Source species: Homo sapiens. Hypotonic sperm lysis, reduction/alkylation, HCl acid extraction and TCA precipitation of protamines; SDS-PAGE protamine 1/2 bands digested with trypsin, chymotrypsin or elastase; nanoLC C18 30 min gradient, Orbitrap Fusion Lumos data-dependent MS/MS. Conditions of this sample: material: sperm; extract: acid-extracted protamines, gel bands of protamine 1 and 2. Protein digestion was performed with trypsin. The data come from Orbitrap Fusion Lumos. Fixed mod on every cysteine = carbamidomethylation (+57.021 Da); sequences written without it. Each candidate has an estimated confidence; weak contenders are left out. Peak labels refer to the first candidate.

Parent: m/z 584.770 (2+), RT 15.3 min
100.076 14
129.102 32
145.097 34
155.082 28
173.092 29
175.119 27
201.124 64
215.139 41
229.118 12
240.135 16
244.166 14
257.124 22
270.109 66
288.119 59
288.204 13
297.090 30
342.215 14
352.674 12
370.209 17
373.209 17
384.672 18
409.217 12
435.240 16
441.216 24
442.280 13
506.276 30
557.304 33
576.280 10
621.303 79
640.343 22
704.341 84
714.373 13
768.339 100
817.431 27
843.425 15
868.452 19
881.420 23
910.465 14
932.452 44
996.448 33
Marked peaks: 145.097 a2, 155.082 b2-H2O, 173.092 b2, 175.119 y1, 201.124 internal DI-CO, 229.118 internal DI, 270.109 b3-H2O, 288.119 b3, 288.204 y2, 352.674 y6-CH4SO^2+, 384.672 y6^2+, 409.217 y7-CH4SO^2+, 435.240 y3, 441.216 y7^2+, 442.280 y4-CH4SO, 506.276 y4, 557.304 y5-CH4SO, 621.303 y5, 704.341 y6-CH4SO, 768.339 y6, 881.420 y7, 932.452 y8-CH4SO, 996.448 y8
Leading candidate: ATDIM(ox)DAM(ox)LR
Estimated probability: 99%
Chemical formula: C46H81N13O18S2 | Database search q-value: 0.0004 | Organism: Homo sapiens